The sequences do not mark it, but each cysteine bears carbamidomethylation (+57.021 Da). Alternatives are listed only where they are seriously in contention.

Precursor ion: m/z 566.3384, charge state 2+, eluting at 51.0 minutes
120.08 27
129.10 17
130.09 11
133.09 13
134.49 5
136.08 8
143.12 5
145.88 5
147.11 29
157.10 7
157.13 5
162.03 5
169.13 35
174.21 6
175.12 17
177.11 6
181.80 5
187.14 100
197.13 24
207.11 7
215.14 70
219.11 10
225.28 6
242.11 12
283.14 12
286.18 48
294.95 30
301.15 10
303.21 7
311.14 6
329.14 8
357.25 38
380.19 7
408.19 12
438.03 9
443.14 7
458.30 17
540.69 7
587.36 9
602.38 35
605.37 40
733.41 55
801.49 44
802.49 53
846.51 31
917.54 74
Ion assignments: 175.12 = y1, 303.21 = y2, 602.38 = y4, 733.41 = y5, 846.51 = y6, 917.54 = y7, 215.14 = b2, 286.18 = b3, 197.13 = b2-H2O, 187.14 = a2
Sequence: TLALMWLKR
Conf.: secure
Close rivals: none
Modified residues: none
Backbone bonds with an ion: 6 of 8
Order not shown by the fragments: T1-L2, W6-L7

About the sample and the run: Taxonomy: Homo sapiens. Fragmented using HCD.